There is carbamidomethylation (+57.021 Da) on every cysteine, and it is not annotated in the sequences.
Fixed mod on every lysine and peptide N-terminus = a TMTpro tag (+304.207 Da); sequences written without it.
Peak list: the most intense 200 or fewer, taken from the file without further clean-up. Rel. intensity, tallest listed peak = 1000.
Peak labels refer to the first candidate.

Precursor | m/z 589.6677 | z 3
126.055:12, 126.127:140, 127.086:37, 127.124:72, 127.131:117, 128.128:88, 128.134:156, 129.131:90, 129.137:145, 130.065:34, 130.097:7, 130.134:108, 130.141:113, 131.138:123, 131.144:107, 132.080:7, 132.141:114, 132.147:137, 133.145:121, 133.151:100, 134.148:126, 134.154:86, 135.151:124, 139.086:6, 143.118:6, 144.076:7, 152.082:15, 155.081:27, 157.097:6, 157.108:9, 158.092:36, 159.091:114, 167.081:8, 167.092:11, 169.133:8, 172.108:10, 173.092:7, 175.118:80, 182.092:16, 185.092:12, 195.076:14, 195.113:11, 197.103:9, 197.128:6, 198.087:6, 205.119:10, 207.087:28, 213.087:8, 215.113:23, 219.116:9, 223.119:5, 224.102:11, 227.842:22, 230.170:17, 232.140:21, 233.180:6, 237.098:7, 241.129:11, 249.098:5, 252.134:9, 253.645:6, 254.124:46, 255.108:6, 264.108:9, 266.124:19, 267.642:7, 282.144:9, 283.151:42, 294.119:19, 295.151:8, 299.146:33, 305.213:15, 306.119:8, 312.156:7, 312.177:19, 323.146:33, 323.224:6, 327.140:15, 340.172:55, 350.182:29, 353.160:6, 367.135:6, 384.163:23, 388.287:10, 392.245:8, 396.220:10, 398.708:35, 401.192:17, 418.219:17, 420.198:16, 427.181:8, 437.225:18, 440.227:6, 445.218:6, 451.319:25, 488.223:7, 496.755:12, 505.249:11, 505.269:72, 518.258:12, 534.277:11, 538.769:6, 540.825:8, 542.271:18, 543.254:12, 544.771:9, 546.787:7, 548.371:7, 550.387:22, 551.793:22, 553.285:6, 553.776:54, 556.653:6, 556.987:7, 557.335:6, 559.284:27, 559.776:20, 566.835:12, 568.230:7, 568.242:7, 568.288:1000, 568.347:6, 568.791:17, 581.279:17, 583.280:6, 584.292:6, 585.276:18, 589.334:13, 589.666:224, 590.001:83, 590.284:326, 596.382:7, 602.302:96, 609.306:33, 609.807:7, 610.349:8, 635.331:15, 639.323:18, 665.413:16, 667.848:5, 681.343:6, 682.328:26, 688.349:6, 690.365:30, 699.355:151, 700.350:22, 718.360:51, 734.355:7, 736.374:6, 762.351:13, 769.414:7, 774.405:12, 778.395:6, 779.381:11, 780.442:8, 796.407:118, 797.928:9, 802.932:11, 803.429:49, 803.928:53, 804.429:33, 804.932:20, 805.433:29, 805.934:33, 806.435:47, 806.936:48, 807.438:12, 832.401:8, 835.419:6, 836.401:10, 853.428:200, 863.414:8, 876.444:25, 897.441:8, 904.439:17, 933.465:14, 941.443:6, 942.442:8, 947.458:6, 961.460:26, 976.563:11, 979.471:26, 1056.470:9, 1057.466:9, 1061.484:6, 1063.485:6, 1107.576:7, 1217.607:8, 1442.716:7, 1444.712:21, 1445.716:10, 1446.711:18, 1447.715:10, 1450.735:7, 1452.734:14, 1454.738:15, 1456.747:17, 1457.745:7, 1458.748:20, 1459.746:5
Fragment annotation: reporter ion (126.127), reporter ion (127.124), reporter ion (127.131), reporter ion (128.128), reporter ion (128.134), reporter ion (129.131), reporter ion (129.137), reporter ion (130.134), reporter ion (130.141), reporter ion (131.138), reporter ion (131.144), reporter ion (132.141), reporter ion (132.147), reporter ion (133.145), reporter ion (133.151), reporter ion (134.148), reporter ion (134.154), reporter ion (135.151), intact tag (305.213), b1+ (392.245), b4++ (396.220), y1+ (451.319), y2+ (550.387), b7++ (551.793), y7++ (566.835), precursor+++ (589.666), precursor+++ isotope (590.001), b8++ (609.306), b8++ isotope (609.807), b3+ (635.331), y3+ (665.413), b4-NH3+ (774.405), y4+ (780.442), y6+ (976.563), b8+ (1217.607)
Potential peptides:
- SQDRPVDDVK: 65%
- something unlisted: 35%
Neutral mass: 1765.981 Da

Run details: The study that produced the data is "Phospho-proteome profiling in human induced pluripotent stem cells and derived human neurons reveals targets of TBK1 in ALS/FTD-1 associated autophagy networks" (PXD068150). Sampled organism(s): Homo sapiens. Cell pellets lysed in guanidine HCl, reduced, alkylated, LysC/trypsin digested, TMTpro 18-plex labelled and pooled; TiO2 phosphopeptide enrichment with flow-through kept; high-pH reversed-phase fractionation; Orbitrap LC-MS/MS with HCD MS2. Recorded for this sample: method: TMTpro 18-plex, Orbitrap HCD MS2. Protein cleavage by trypsin. Fragmentation was done with HCD.